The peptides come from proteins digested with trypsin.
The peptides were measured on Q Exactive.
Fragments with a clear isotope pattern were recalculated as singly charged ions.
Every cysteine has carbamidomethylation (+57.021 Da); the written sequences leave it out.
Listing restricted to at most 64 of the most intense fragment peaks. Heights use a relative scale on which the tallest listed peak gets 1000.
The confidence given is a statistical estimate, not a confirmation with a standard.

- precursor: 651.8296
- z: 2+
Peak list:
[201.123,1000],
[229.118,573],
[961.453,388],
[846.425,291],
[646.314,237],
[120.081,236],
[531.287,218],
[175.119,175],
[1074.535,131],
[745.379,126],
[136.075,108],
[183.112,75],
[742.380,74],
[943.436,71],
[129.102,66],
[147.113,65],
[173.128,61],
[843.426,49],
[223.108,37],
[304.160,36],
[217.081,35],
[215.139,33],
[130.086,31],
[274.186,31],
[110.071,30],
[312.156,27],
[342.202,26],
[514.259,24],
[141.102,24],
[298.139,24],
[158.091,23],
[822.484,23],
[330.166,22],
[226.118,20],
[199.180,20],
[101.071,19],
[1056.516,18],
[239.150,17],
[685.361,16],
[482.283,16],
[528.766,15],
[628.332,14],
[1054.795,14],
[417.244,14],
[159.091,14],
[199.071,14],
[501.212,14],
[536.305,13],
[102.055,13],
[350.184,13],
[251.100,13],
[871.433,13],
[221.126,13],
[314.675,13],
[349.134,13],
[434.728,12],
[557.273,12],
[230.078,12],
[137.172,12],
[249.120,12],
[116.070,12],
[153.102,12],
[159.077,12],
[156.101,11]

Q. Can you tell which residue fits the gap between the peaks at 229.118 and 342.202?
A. Delta = 113.084; match: leucine or isoleucine (L/I) (residue mass 113.084).

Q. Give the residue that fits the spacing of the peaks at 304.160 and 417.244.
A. The gap comes to 113.084. The residue that fits is leucine or isoleucine (L/I), residue mass 113.084.

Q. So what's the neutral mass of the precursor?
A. 1301.645 Da; that is (m/z − 1.00728) times 2.

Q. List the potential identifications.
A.
  DLLDTVDNLER (near certain, 99%)

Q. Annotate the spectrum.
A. 175.12: y1+, 304.16: y2+, 417.24: y3+, 531.29: y4+, 646.31: y5+, 745.38: y6+, 846.43: y7+, 961.45: y8+, 1074.54: y9+, 229.12: b2+, 342.20: b3+, 158.09: y1-NH3+, 514.26: y4-NH3+, 943.44: y8-H2O+, 528.77: y9-H2O++, 201.12: a2+, 199.07: DT-H2O internal, 217.08: DT internal, 230.08: DN internal, 312.16: LDT-H2O internal, 330.17: LDT internal, 102.06: E immonium

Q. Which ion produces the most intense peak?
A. The m/z 201.123 peak is a2+, meaning the first 2 residues (DL), charge 1+, minus CO.

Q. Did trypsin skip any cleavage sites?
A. The peptide contains none.